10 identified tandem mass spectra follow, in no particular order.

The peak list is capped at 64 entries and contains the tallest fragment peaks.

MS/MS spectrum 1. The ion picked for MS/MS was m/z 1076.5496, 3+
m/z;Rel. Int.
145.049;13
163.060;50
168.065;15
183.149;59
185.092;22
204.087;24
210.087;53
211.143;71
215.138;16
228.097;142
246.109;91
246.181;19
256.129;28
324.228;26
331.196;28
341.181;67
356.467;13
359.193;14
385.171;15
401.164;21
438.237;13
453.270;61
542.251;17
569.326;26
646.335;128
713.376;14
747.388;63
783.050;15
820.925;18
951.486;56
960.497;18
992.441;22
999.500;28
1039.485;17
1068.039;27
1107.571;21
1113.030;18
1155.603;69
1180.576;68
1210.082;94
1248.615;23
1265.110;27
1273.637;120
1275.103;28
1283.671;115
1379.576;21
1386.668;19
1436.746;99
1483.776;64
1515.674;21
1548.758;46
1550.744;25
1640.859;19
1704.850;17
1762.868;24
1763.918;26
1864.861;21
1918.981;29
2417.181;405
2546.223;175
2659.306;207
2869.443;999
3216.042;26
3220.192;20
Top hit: GSTLPLLEGPQTDGVTIGDKGECVITPSTDVK
Chance of being right: 90%
Modified residues: none
Calculated monoisotopic mass: 3226.6279 Da
Protein's organism: Homo sapiens
Labelled peaks:
246.181: y2
646.335: y6
747.388: y7
1248.615: y12
1548.758: y15
1918.981: y19
1068.039: y21^2+
1180.576: y23^2+
2417.181: y24
2546.223: y25
2659.306: y26
2869.443: y28
246.109: b3
359.193: b4
569.326: b6
951.486: y19-NH3^2+
1265.110: y25-NH3^2+
228.097: b3-H2O
341.181: b4-H2O
438.237: b5-H2O
331.196: a4
183.149: internal-LP-CO
185.092: internal-PS
211.143: internal-LP
215.138: internal-TL
324.228: internal-LPL
401.164: internal-PSTD
453.270: internal-PLLE

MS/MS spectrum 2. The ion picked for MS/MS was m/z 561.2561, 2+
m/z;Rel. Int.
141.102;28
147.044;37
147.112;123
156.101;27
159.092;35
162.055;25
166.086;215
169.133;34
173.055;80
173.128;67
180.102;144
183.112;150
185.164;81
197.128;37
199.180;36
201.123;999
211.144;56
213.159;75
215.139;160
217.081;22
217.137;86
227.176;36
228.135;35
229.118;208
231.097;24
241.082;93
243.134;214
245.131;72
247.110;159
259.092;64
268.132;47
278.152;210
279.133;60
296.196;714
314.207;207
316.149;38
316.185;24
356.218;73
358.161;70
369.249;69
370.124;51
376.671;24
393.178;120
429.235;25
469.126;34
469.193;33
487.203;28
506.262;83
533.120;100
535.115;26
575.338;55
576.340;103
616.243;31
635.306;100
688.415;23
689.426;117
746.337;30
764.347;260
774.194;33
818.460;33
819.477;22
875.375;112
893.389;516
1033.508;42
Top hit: DLEEELDMK
Chance of being right: 99%
Modified residues: none
Calculated monoisotopic mass: 1120.4958 Da
Protein's organism: Homo sapiens
Labelled peaks:
147.112: y1
278.152: y2
393.178: y3
506.262: y4
635.306: y5
764.347: y6
893.389: y7
229.118: b2
358.161: b3
487.203: b4
616.243: b5
746.337: y6-H2O
875.375: y7-H2O
469.193: b4-H2O
201.123: a2
215.139: internal-LE-CO
231.097: internal-EE-CO
241.082: internal-EE-H2O
243.134: internal-LE
259.092: internal-EE

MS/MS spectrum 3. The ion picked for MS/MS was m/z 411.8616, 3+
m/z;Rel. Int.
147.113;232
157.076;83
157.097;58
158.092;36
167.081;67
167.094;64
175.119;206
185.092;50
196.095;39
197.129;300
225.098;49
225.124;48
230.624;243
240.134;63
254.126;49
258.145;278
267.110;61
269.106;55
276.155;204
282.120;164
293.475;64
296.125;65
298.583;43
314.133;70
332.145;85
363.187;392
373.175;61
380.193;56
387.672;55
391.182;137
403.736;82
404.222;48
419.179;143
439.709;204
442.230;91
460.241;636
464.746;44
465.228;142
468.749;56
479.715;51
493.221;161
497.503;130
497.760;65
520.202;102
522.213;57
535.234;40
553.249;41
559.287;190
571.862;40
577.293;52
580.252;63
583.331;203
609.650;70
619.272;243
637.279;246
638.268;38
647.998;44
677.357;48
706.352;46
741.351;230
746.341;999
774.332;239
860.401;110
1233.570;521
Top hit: (pyro)-QLMHSGHPSEK
Chance of being right: 99%
Modified residues: cyclisation to pyroglutamate on the N-terminus
Calculated monoisotopic mass: 1232.5608 Da
Protein's organism: Homo sapiens
Labelled peaks:
147.113: y1
276.155: y2
363.187: y3
460.241: y4
230.624: y4^2+
741.351: y7
439.709: y8^2+
293.475: y8^3+
225.124: b2
493.221: b4
580.252: b5
637.279: b6
774.332: b7
387.672: b7^2+
479.715: b9^2+
258.145: y2-H2O
442.230: y4-H2O
860.401: y8-H2O
282.120: b5-NH3^2+
619.272: b6-H2O
535.234: b10-H2O^2+
197.129: a2
465.228: a4
746.341: a7
1233.570: precursor
157.097: internal-PS-CO
167.081: internal-PS-H2O
185.092: internal-PS
225.098: internal-HS
269.106: internal-MH
296.125: internal-PSE-H2O
314.133: internal-PSE
419.179: internal-HSGH

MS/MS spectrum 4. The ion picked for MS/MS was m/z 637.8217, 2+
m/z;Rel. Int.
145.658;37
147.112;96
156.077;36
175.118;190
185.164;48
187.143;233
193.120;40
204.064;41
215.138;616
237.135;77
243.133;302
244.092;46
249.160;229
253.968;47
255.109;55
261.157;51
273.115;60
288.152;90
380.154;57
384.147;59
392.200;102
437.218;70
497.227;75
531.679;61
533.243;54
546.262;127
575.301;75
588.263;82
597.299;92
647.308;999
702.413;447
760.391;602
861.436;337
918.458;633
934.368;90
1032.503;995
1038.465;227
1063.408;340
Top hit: LENGTITQNER
Chance of being right: 99%
Modified residues: none
Calculated monoisotopic mass: 1273.6262 Da
Protein's organism: Homo sapiens
Labelled peaks:
175.118: y1
546.262: y4
647.308: y5
760.391: y6
861.436: y7
918.458: y8
1032.503: y9
243.133: b2
497.227: b5-H2O
215.138: a2
244.092: internal-EN

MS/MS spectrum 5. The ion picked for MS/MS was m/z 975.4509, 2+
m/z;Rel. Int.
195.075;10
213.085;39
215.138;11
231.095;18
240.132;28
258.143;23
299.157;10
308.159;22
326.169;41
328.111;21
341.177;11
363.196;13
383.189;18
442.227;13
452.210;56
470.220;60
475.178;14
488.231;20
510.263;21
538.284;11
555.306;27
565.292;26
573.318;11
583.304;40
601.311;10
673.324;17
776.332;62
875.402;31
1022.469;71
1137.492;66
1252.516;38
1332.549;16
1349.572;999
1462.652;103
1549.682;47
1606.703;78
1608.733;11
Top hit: ETLGSLPDDFVCYFTSR
Chance of being right: 99%
Modified residues: none
Calculated monoisotopic mass: 1948.8877 Da
Protein's organism: Homo sapiens
Labelled peaks:
363.196: y3
510.263: y4
673.324: y5
776.332: y6
875.402: y7
1022.469: y8
1137.492: y9
1252.516: y10
1349.572: y11
1462.652: y12
1549.682: y13
1606.703: y14
231.095: b2
488.231: b5
601.311: b6
1332.549: y11-NH3
213.085: b2-H2O
326.169: b3-H2O
383.189: b4-H2O
470.220: b5-H2O
583.304: b6-H2O
573.318: a6
215.138: internal-TL
240.132: internal-LGS-H2O
258.143: internal-LGS
328.111: internal-PDD
475.178: internal-PDDF

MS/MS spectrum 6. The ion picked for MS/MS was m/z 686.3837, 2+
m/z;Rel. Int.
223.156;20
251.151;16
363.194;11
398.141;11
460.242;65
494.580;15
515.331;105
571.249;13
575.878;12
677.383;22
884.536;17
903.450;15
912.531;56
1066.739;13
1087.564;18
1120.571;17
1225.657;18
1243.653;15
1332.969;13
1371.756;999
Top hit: KRPASLSTAPSEK
Chance of being right: 90%
Modified residues: none
Calculated monoisotopic mass: 1370.7518 Da
Protein's organism: Homo sapiens
Labelled peaks:
363.194: y3
460.242: y4
1087.564: y11
1243.653: y12
912.531: b9
1225.657: b12
884.536: a9
677.383: precursor-H2O^2+
1371.756: precursor

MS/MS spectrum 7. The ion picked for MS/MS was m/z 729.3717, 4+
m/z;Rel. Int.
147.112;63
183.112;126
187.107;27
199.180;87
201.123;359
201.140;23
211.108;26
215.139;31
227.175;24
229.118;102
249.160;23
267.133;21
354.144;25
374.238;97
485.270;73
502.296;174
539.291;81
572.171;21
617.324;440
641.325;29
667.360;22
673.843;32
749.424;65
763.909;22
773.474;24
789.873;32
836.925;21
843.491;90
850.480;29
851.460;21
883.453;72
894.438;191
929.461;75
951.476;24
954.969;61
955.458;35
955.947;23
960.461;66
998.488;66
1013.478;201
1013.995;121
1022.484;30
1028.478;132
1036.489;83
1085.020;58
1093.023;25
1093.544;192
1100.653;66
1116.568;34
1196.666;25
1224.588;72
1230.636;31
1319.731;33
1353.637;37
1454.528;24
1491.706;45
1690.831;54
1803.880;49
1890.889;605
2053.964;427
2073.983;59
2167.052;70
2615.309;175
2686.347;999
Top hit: EVATRPLTQDLLSHEDCYILDQGGLK
Chance of being right: 99%
Modified residues: none
Calculated monoisotopic mass: 2913.4542 Da
Protein's organism: Homo sapiens
Labelled peaks:
147.112: y1
374.238: y4
502.296: y5
617.324: y6
843.491: y8
1224.588: y11
1353.637: y12
1803.880: y16
2615.309: y23
2686.347: y24
229.118: b2
954.969: b17^2+
1036.489: b18^2+
1093.023: b19^2+
485.270: y5-NH3
211.108: b2-H2O
539.291: b5-H2O
749.424: b7-H2O
850.480: b8-H2O
851.460: b8-NH3
1319.731: b12-H2O
836.925: b15-H2O^2+
894.438: b16-H2O^2+
1890.889: b17-H2O
2053.964: b18-H2O
2167.052: b19-H2O
201.123: a2
199.180: internal-LL-CO
215.139: internal-LT
227.175: internal-LL

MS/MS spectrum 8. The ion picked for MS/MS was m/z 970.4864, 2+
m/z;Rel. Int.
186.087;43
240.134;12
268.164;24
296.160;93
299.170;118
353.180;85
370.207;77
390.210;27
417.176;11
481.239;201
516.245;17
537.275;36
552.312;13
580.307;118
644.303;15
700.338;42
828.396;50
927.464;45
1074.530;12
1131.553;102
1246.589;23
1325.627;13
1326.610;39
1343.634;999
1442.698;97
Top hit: QALGQVPDGFVQYFTNR
Chance of being right: 99%
Modified residues: none
Calculated monoisotopic mass: 1938.9588 Da
Protein's organism: Homo sapiens
Labelled peaks:
390.210: y3
537.275: y4
700.338: y5
828.396: y6
927.464: y7
1074.530: y8
1131.553: y9
1246.589: y10
1343.634: y11
1442.698: y12
370.207: b4
1325.627: y11-H2O
1326.610: y11-NH3
296.160: b3-NH3
353.180: b4-NH3
481.239: b5-NH3
580.307: b6-NH3
186.087: internal-GQ
299.170: internal-LGQ
417.176: internal-PDGF
516.245: internal-PDGFV
644.303: internal-PDGFVQ

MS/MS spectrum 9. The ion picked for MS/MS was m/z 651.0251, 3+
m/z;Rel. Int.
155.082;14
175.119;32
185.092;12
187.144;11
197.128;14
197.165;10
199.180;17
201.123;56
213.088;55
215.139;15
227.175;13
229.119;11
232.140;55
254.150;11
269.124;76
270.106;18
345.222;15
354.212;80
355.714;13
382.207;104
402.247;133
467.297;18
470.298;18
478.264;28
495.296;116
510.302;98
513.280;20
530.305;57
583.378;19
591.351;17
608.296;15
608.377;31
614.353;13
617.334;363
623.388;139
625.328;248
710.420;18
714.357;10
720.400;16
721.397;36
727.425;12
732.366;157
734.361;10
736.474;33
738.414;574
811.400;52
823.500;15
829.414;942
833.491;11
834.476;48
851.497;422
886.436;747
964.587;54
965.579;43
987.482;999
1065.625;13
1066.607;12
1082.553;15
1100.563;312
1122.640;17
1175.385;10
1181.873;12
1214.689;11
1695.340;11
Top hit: DLKPGNILITGPDSQGLGR
Chance of being right: 99%
Modified residues: none
Calculated monoisotopic mass: 1950.0534 Da
Protein's organism: Homo sapiens
Labelled peaks:
175.119: y1
232.140: y2
345.222: y3
402.247: y4
530.305: y5
617.334: y6
732.366: y7
829.414: y8
886.436: y9
987.482: y10
1100.563: y11
229.119: b2
625.328: b6
738.414: b7
851.497: b8
964.587: b9
1065.625: b10
1122.640: b11
513.280: y5-NH3
714.357: y7-H2O
811.400: y8-H2O
1082.553: y11-H2O
608.296: b6-NH3
720.400: b7-H2O
721.397: b7-NH3
833.491: b8-H2O
834.476: b8-NH3
201.123: a2
710.420: a7
823.500: a8
155.082: internal-PG
185.092: internal-PD-CO
187.144: internal-IT-CO
197.128: internal-IT-H2O
199.180: internal-IL-CO
213.088: internal-PD
215.139: internal-IT
227.175: internal-IL
269.124: internal-PGN
270.106: internal-GPD
382.207: internal-PGNI
608.377: internal-PGNILI

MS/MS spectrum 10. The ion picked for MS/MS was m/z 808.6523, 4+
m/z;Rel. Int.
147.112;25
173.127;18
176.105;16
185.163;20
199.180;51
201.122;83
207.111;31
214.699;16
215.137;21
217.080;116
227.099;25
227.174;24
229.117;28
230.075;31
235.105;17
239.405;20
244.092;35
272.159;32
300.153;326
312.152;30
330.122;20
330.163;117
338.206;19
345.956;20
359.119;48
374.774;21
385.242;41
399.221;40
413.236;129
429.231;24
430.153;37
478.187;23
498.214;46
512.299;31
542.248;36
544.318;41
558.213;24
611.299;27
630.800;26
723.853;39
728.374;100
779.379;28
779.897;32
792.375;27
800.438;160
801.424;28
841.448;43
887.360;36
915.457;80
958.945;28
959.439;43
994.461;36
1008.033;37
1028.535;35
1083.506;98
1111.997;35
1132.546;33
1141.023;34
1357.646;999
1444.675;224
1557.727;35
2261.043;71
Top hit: ADIIVSELLGSFADNELSPECLDGAQHFLK
Chance of being right: 90%
Modified residues: none
Calculated monoisotopic mass: 3230.5805 Da
Protein's organism: Homo sapiens
Labelled peaks:
147.112: y1
544.318: y4
800.438: y7
915.457: y8
1028.535: y9
630.800: y11^2+
1357.646: y12
1444.675: y13
779.379: y14^2+
300.153: b3
413.236: b4
512.299: b5
728.374: b7
272.159: a3
385.242: a4
173.127: internal-LS-CO
199.180: internal-II-CO
201.122: internal-LS
207.111: internal-SF-CO
217.080: internal-SE
227.099: internal-PE
227.174: internal-II
229.117: internal-DI
230.075: internal-DN
235.105: internal-SF
244.092: internal-NE
312.152: internal-SEL-H2O
330.163: internal-SEL
359.119: internal-DNE
429.231: internal-IVSE
430.153: internal-ADNE

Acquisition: Organism(s): Homo sapiens. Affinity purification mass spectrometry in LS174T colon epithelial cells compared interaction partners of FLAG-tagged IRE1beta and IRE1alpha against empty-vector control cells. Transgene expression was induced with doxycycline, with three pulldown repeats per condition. The sample was digested using trypsin. Instrument: Q Exactive. Note that fragments of known charge are reported as if singly charged.